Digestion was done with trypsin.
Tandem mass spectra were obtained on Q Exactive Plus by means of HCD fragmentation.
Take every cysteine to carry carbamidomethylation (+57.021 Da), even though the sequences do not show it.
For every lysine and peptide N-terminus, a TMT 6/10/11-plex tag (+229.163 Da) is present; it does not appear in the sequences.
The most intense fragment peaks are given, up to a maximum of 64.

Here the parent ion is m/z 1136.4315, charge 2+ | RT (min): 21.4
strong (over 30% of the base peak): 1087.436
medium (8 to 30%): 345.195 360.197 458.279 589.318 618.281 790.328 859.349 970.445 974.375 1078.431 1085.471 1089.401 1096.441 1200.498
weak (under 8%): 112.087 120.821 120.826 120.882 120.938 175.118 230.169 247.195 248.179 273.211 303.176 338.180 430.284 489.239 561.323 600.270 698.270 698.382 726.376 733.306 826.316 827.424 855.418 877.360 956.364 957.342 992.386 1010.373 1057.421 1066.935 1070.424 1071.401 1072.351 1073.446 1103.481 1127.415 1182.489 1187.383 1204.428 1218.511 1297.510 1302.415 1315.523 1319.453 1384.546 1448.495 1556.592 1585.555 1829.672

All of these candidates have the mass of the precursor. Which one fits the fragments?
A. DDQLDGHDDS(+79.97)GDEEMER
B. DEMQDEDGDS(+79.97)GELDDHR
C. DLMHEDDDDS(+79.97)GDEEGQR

DLMHEDDDDS(+79.97)GDEEGQR, choice C.

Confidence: 0.99
Ions assigned:
- y1 +R, 175.118
- y2 +Q, 303.176
- y3 +G, 360.197
- y4 +E, 489.239
- y5 +E, 618.281
- y6 +D, 733.306
- y7 +G, 790.328
- y9 +DS(+79.97), 1072.351
- y10 +D, 1187.383
- y11 +D, 1302.415
- b1 +D, 345.195
- b2 +L, 458.279
- b3 +M, 589.318
- b4 +H, 726.376
- b5 +E, 855.418
- b6 +D, 970.445
- b7 +D, 1085.471
- b8 +D, 1200.498
- b9 +D, 1315.523
- y5-H2O, 600.270
- y8-H3PO4, 859.349
- y9-H3PO4, 974.375
- y10-H3PO4, 1089.401
- y11-H3PO4, 1204.428
- y12-H3PO4, 1319.453
- y13-H3PO4, 1448.495
- y14-H3PO4, 1585.555
- y16-H3PO4, 1829.672
- b8-H2O, 1182.489
- b9-H2O, 1297.510
- b10-H3PO4, 1384.546
- b12-H3PO4, 1556.592
- a2, 430.284
- a3, 561.323
- a4, 698.382
- a5, 827.424
- prec-H3PO4²⁺, 1087.436
- prec-H2O²⁺, 1127.415
- R-NH3 immonium, 112.087
- tag ion, 230.169